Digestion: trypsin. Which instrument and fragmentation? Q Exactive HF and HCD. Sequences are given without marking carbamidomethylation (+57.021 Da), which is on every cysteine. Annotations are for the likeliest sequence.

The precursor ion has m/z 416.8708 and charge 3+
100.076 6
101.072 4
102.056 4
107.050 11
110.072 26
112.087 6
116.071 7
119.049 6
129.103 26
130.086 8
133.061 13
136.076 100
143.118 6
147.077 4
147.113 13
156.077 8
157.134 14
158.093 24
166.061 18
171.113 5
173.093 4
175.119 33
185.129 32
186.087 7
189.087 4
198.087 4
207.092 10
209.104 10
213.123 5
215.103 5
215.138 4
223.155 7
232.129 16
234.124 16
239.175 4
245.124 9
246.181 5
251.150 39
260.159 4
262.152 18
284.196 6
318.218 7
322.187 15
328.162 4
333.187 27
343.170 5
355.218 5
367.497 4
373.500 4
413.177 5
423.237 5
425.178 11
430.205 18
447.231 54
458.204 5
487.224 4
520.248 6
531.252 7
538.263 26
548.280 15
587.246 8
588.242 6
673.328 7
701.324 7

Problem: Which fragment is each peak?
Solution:
136.076: immonium Y
447.231: y4
251.150: b2
175.119: y1
333.187: y3
110.072: immonium H
538.263: b5
158.093: y1-NH3
430.205: y4-NH3
262.152: y2
548.280: y5
322.187: b3
425.178: internal HATD
209.104: internal HA
245.124: y2-NH3
701.324: b6
531.252: y5-NH3
673.328: a6
186.087: internal NA
223.155: a2
112.087: immonium R-NH3
520.248: b5-H2O
423.237: b4
173.093: internal AT

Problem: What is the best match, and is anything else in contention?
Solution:
* IHATDYTNASR [0.99]